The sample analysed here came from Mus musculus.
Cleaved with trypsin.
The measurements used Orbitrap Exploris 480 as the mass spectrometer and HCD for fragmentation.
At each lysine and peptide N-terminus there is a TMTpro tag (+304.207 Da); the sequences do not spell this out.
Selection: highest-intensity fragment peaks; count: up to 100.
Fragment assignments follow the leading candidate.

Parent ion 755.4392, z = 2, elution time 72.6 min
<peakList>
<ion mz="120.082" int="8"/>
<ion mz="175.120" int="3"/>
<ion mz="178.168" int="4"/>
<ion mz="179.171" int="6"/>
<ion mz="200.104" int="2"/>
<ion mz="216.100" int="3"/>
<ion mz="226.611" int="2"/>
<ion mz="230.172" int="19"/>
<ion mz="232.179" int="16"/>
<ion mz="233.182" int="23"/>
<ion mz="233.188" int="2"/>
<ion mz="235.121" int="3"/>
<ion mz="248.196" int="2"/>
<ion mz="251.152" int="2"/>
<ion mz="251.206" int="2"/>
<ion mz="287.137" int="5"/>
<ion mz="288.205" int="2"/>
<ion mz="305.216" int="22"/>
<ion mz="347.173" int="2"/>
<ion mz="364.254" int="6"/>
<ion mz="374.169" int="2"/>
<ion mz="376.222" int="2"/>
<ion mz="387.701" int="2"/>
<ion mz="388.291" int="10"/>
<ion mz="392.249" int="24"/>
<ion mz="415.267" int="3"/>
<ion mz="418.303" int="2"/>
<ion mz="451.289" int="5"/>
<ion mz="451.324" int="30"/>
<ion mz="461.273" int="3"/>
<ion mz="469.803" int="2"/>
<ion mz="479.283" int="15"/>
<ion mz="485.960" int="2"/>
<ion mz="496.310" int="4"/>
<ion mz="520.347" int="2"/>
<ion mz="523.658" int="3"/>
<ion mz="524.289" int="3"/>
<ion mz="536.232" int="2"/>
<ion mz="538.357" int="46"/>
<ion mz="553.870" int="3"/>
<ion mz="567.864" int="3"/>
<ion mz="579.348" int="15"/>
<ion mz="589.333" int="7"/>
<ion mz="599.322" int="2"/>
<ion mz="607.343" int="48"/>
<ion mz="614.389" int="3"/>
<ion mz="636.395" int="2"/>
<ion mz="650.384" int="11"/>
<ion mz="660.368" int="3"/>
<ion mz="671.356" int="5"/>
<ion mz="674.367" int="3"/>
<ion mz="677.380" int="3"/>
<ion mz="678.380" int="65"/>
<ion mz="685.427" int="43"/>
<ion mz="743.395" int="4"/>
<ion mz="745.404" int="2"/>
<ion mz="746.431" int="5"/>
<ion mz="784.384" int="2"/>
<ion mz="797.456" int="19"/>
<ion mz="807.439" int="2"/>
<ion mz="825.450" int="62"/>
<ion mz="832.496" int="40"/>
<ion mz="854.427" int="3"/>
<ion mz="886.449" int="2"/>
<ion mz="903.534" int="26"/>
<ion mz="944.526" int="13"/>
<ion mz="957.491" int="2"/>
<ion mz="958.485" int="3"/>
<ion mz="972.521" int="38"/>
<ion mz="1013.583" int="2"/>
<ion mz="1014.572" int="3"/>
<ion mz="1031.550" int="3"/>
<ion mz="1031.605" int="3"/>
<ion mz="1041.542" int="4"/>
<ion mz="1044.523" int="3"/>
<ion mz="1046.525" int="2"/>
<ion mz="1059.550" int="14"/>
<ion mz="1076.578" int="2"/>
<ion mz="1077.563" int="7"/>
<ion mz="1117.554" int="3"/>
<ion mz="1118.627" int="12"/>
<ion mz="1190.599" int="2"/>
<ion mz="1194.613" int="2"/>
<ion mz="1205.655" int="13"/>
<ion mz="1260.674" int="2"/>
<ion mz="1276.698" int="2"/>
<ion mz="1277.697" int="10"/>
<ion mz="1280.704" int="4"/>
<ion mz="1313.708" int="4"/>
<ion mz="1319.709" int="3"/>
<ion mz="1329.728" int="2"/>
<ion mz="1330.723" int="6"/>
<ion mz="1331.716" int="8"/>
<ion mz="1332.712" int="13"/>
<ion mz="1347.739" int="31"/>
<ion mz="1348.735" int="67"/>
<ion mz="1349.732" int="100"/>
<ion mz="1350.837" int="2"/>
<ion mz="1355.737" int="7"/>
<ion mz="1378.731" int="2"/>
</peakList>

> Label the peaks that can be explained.
120.082 -> Imm-F; 200.104 -> int QA; 216.100 -> int SQ; 287.137 -> int SQA; 305.216 -> whole tag; 347.173 -> int QAF; 364.254 -> a1; 392.249 -> b1; 451.289 -> a2; 451.324 -> y1; 461.273 -> b2-H2O; 479.283 -> b2; 520.347 -> y2-H2O; 538.357 -> y2; 579.348 -> a3; 589.333 -> b3-H2O; 607.343 -> b3; 650.384 -> a4; 660.368 -> b4-H2O; 678.380 -> b4; 685.427 -> y3; 746.431 -> prec-H2O++; 797.456 -> a5; 807.439 -> b5-H2O; 825.450 -> b5; 832.496 -> y4; 903.534 -> y5; 944.526 -> a6; 972.521 -> b6; 1013.583 -> y6-H2O; 1014.572 -> y6-NH3; 1041.542 -> b7-H2O; 1059.550 -> b7; 1118.627 -> y7

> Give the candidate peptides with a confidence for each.
* SSQAFFSK (prob. 0.99)

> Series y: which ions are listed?
y1, y2, y3, y4, y5 and y7.